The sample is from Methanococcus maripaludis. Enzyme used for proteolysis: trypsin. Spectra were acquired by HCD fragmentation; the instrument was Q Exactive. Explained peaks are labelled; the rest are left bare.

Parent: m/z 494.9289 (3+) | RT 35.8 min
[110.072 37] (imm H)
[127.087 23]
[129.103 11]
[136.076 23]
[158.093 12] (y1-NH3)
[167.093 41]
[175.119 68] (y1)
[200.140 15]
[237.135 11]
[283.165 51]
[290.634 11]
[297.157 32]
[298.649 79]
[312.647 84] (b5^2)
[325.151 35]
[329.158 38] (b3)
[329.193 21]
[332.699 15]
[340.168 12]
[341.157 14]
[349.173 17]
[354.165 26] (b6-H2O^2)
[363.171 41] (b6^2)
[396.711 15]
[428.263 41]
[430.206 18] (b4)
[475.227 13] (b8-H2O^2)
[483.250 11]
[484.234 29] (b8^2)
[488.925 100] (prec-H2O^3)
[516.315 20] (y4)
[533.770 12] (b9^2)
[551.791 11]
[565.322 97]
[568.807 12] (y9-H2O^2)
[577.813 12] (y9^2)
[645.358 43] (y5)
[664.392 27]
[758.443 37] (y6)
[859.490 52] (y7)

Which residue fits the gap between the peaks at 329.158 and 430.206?
The residue mass of threonine (T) is 101.048, which matches the gap of 101.048.

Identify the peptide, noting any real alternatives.
RGDTH(cam)TIEVLER (prob. 90%)

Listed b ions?
b3, b4, b5, b6, b8 and b9.

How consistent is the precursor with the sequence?
A theoretical m/z of 494.9268 puts the error at +4.2 ppm.

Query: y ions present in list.
y1, y4, y5, y6, y7 and y9.